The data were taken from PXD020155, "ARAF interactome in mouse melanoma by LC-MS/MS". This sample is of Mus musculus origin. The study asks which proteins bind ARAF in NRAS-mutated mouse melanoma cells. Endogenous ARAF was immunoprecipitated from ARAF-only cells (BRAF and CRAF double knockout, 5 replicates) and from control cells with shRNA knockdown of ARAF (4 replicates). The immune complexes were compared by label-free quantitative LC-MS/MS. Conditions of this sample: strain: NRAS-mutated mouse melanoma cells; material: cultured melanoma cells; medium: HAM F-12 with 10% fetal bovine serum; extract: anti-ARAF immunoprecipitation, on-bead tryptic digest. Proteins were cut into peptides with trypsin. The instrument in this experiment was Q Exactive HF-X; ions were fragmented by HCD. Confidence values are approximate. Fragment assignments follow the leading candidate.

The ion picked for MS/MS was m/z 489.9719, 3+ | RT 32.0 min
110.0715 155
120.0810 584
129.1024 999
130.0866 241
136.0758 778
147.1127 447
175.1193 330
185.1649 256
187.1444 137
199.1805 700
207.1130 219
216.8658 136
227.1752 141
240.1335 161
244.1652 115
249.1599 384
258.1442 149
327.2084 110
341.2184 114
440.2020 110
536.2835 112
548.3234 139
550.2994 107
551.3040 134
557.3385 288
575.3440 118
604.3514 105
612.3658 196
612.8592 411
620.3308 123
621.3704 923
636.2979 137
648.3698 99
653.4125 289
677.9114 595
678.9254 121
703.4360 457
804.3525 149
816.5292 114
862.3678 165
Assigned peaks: y1-H2O 129.1024, y1-NH3 130.0866, y1 147.1127, a2 199.1805, b2 227.1752, y2-H2O 258.1442, y9^2 557.3385, y10-H2O^2 612.3658, y10-NH3^2 612.8592, y10^2 621.3704, y11^2 677.9114
Best match: LLQQIRLAQKEK
Confidence: 0.90
PTMs: none; Theoretical neutral mass: 1466.8933 Da; Error: +0.4 ppm; Bond coverage: 4 of 11